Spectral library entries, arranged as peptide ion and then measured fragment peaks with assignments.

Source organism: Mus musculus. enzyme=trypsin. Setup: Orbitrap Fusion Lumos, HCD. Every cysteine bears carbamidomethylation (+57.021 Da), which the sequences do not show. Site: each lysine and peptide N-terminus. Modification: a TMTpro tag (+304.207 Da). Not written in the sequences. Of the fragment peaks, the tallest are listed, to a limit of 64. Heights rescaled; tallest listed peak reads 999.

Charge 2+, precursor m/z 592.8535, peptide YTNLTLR
110.071 [145]
136.076 [42] (imm. Y)
149.045 [32]
158.093 [47] (y1-NH3)
167.055 [55]
175.119 [365] (y1)
178.260 [131]
187.144 [35]
215.139 [36]
221.084 [73]
230.170 [126]
239.095 [116]
268.979 [39]
271.177 [61] (y2-NH3)
285.010 [259]
288.203 [41] (y2)
299.062 [136]
305.214 [81] (cleaved tag)
323.224 [36]
344.977 [33]
355.070 [460]
372.224 [32] (y3-NH3)
386.198 [71]
388.289 [35]
389.251 [34] (y3)
418.996 [59]
420.240 [30]
440.283 [30] (a1)
449.254 [30]
451.320 [75]
468.278 [103] (b1)
499.263 [108]
502.334 [43] (y4)
538.350 [40]
569.323 [47] (b2)
570.838 [86]
583.846 [33] (parent-H2O^2)
616.377 [37] (y5)
662.327 [133]
679.300 [30]
683.368 [229] (b3)
717.426 [54] (y6)
768.453 [44] (a4)
796.452 [152] (b4)
799.384 [38]
853.476 [36]
865.403 [141]
879.490 [61] (b5-H2O)
880.483 [43]
897.499 [101] (b5)
955.530 [99]
978.487 [43]
983.548 [73]
986.546 [32]
1007.535 [46]
1009.550 [69]
1010.547 [117]
1024.557 [453]
1026.565 [267]
1027.569 [999]
1053.551 [42]
1055.567 [63]
1056.570 [94]
1058.568 [43]
Confidence: confident

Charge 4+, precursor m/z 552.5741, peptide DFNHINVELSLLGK
110.071 [74] (imm. H)
158.964 [40]
174.632 [52]
175.119 [80]
178.054 [64]
178.257 [435]
178.267 [274]
226.164 [47] (y1^2)
230.171 [119]
239.095 [37]
274.324 [36]
280.992 [42]
294.145 [66]
305.215 [54] (cleaved tag)
340.151 [56]
348.257 [293]
352.201 [70]
355.070 [41]
388.290 [54]
395.712 [60]
403.230 [70]
409.208 [50]
409.710 [214] (b4^2)
439.183 [68]
451.320 [208] (y1)
466.253 [100] (b5^2)
487.184 [37]
494.262 [42]
507.341 [97]
508.342 [999] (y2)
518.257 [157]
520.260 [59]
520.758 [78]
521.290 [94]
523.273 [507] (b6^2)
558.812 [87]
572.807 [272] (b7^2)
617.325 [125]
621.426 [184] (y3)
623.333 [55]
628.820 [52] (b8-NH3^2)
634.372 [81]
637.329 [658] (b8^2)
638.351 [43]
651.434 [37]
679.431 [63]
681.354 [111] (b3)
693.872 [119] (b9^2)
721.409 [65]
722.471 [60]
728.382 [445] (b10-H2O^2)
729.425 [123]
737.388 [100] (b10^2)
743.423 [154]
750.461 [58]
778.955 [51]
792.957 [97]
818.413 [116] (b4)
931.497 [71] (b5)
943.601 [36]
946.613 [51]
947.614 [55]
948.617 [88]
1048.448 [36]
Confidence: confident

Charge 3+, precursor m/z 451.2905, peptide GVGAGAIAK
104.053 [15]
110.071 [59]
112.828 [23]
112.833 [21]
147.113 [19]
149.121 [23]
149.130 [41]
149.139 [53]
149.149 [113]
149.160 [57]
149.169 [34]
149.178 [21]
149.187 [15]
149.196 [15]
157.134 [62] (int. AI-CO)
173.150 [49]
175.119 [16]
175.156 [26]
178.166 [21]
178.257 [75]
178.267 [30]
185.129 [31] (int. AI)
210.026 [58]
230.170 [999]
232.177 [154]
239.040 [60]
240.044 [80]
248.193 [52]
259.667 [26]
265.118 [16]
293.195 [16]
295.185 [115]
301.097 [40]
305.215 [404] (cleaved tag)
319.107 [15]
322.680 [20]
323.225 [157]
323.696 [79]
362.238 [59] (b1)
388.288 [148]
390.305 [28]
406.299 [133]
433.277 [24]
433.310 [37] (a2)
434.260 [26]
434.294 [341] (y1-NH3)
461.304 [109] (b2)
482.306 [38]
504.311 [23]
507.292 [26]
518.326 [272] (b3)
521.353 [22]
522.358 [689] (y2)
549.316 [15]
561.367 [39] (a4)
589.365 [123] (b4)
617.394 [18]
618.388 [19] (a5)
635.443 [82] (y3)
645.384 [33]
646.385 [828] (b5)
688.423 [15]
689.429 [182] (a6)
717.423 [601] (b6)
Confidence: confident